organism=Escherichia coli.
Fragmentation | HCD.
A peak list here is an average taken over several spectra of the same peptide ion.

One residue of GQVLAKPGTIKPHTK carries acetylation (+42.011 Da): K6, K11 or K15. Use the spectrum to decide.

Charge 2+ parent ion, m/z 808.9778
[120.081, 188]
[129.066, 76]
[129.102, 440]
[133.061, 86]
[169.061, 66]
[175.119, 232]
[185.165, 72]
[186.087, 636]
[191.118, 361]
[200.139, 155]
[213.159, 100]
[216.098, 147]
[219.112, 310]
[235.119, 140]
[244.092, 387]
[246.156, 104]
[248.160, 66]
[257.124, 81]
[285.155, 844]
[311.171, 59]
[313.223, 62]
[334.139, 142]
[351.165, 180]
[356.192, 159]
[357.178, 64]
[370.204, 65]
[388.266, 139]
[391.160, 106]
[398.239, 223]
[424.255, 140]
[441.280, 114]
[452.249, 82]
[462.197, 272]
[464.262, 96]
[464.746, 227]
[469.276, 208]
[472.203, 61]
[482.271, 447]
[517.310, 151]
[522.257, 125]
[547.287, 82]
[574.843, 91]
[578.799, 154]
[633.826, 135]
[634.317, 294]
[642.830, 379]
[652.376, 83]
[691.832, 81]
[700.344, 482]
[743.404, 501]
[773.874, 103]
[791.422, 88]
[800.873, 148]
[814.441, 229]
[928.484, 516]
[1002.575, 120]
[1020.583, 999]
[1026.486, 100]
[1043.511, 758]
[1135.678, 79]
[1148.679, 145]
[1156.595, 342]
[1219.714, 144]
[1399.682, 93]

The modification is assigned to K11: GQVLAKPGTIK(ac)PHTK. For y2 at 248.160, y4 at 482.271 and b11 at 1135.678, K11 gives a match and placement on K15 gives none. A modification at K11 accounts for y5 at 652.376 and y9 at 1020.583, whereas one at K6 does not.

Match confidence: almost certain
What each peak is: 129.102 [y1-18] | 169.061 [b2-17] | 186.087 [b2] | 248.160 [y2] | 285.155 [b3] | 313.223 [internal LAK] | 398.239 [b4] | 441.280 [a5] | 452.249 [b5-17] | 464.262 [y4-18] | 469.276 [b5] | 482.271 [y4] | 574.843 [y10(2+)] | 652.376 [y5] | 1002.575 [y9-18] | 1020.583 [y9] | 1135.678 [b11] | 1148.679 [y10] | 1219.714 [y11]